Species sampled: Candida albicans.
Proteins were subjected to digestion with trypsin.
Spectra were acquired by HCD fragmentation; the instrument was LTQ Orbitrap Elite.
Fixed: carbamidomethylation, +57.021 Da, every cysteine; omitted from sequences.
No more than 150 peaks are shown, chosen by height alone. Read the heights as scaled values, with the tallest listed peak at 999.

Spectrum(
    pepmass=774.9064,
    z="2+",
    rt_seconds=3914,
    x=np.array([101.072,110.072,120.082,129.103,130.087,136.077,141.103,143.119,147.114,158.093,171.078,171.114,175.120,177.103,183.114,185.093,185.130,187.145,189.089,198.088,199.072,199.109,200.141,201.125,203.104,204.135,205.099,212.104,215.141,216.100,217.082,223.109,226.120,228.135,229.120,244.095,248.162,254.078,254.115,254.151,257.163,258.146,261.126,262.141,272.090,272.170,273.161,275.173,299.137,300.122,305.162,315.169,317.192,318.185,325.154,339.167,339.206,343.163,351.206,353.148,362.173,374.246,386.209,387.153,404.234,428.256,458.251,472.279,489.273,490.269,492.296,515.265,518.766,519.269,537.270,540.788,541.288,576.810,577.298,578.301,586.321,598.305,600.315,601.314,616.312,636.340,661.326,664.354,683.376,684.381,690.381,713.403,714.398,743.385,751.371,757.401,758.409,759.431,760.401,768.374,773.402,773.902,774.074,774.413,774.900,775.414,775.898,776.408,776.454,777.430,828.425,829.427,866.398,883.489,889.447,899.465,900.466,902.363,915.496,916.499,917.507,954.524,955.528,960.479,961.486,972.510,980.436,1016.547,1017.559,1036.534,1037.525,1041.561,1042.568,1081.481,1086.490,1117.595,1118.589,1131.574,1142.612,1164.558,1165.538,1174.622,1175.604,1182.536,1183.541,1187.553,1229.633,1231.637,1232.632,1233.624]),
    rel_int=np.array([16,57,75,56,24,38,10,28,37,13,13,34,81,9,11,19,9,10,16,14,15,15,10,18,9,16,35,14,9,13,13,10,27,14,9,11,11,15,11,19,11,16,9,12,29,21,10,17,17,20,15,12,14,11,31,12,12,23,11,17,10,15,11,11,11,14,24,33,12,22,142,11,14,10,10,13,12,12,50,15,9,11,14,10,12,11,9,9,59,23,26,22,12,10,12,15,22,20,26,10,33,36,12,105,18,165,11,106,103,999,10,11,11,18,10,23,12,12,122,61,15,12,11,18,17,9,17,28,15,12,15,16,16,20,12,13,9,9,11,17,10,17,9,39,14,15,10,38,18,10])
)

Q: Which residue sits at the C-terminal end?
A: Lysine, written K.

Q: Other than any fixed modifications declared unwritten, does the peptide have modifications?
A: No modification to report.

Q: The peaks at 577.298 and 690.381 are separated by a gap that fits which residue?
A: Gap: 113.083 | Match: leucine or isoleucine (L/I) | Residue mass: 113.084

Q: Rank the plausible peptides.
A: FGLGGTTPQISSQQK - confident

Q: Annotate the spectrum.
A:
y(1)	147.11
y(2)	275.17
y(4)	490.27
y(5)	577.30
y(6)	690.38
y(8)	915.50
y(8) 2+	458.25
y(9)	1016.55
y(10)	1117.60
y(11)	1174.62
y(12)	1231.64
b(2)	205.10
b(3)	318.19
b(10)	972.51
y(1)-H2O	129.10
y(1)-NH3	130.09
y(2)-H2O	257.16
y(2)-NH3	258.15
y(3)-NH3	386.21
y(13)-NH3 2+	664.35
b(6)-H2O	515.27
b(10)-H2O	954.52
a(2)	177.10
Q immonium	101.07
F immonium	120.08
y(5) isotope	578.30
y(8) isotope	916.50
y(8) 2nd isotope	917.51
b(10)-H2O isotope	955.53
y(9) isotope	1017.56
y(10) isotope	1118.59
y(12) isotope	1232.63
Likely also present: LREQHFTVSAIHADLPQAER, charge 3, m/z 773.41; its peaks: y(1) 175.12, y(5) 600.32, y(6) 713.40, y(7) 828.43, y(8) 899.47